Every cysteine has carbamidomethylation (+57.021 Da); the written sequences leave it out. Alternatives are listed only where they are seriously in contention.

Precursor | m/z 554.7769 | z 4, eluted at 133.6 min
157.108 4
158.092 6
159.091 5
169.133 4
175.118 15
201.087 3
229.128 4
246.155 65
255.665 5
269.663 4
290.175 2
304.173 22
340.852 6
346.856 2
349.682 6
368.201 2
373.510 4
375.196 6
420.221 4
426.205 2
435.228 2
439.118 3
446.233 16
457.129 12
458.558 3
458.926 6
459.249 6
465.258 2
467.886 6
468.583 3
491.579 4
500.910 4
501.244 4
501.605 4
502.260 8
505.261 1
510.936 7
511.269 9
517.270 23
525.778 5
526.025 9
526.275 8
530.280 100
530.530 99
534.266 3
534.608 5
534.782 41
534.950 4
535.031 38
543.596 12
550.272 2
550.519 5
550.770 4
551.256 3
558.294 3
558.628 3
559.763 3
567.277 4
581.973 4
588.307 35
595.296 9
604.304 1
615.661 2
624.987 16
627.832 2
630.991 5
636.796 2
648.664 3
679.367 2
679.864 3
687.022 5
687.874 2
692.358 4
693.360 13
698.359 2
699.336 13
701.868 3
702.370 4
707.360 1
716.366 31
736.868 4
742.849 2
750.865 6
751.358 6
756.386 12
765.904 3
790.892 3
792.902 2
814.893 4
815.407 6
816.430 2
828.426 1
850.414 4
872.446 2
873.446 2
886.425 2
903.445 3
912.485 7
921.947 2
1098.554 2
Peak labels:
m/z 175.118: y1
m/z 246.155: y2
m/z 375.196: y3
m/z 446.233: y4
m/z 517.270: y5
m/z 588.307: y6
m/z 716.366: y7
m/z 912.485: y9
m/z 1098.554: y10
m/z 627.832: y11++
m/z 692.358: y12++
m/z 756.386: y13++
m/z 157.108: b2++
m/z 269.663: b4++
m/z 559.763: b8++
m/z 373.510: b8+++
m/z 467.886: b10+++
m/z 750.865: b11++
m/z 500.910: b11+++
m/z 814.893: b12++
m/z 543.596: b12+++
m/z 850.414: b13++
m/z 567.277: b13+++
m/z 158.092: y1-NH3
m/z 229.128: y2-NH3
m/z 698.359: y7-H2O
m/z 699.336: y7-NH3
m/z 349.682: y7-H2O++
m/z 790.892: y14-H3PO4++
m/z 903.445: y16-H3PO4++
m/z 304.173: b5-H3PO4++
m/z 368.201: b6-H3PO4++
m/z 701.868: b11-H3PO4++
m/z 765.904: b12-H3PO4++
m/z 530.280: prec-H3PO4++++
m/z 550.272: prec-H2O++++
m/z 550.519: prec-NH3++++
m/z 201.087: AE internal
m/z 159.091: immonium W
m/z 501.244: b11+++ M+1
m/z 530.530: prec-H3PO4++++ M+1
m/z 550.770: prec-NH3++++ M+1
m/z 702.370: b11-H3PO4++ M+1
Match: RRPQS[Phospho]QERWPVQAAAEAR
Chance of being right: 99%
PTMs: phosphorylation on S5; Calculated mass: 2215.0760 Da; Precursor mass error: +1.1 ppm; Cleavages seen: 15 of 17; Protein match: Microtubule associated protein 6 (MAP6, A0A5F8AFI8); Observed mass: 2215.078 Da

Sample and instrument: The study covers Macaca mulatta and Rattus norvegicus. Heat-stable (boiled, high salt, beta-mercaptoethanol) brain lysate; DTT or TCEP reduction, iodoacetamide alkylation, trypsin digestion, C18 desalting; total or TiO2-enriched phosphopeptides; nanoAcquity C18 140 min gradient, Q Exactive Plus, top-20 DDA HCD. Conditions of this sample: material: dorsolateral prefrontal cortex; time: 28.6 years of age; age group: aged; extract: heat-stable fraction, TiO2 phosphopeptide enrichment. The sample was digested using trypsin.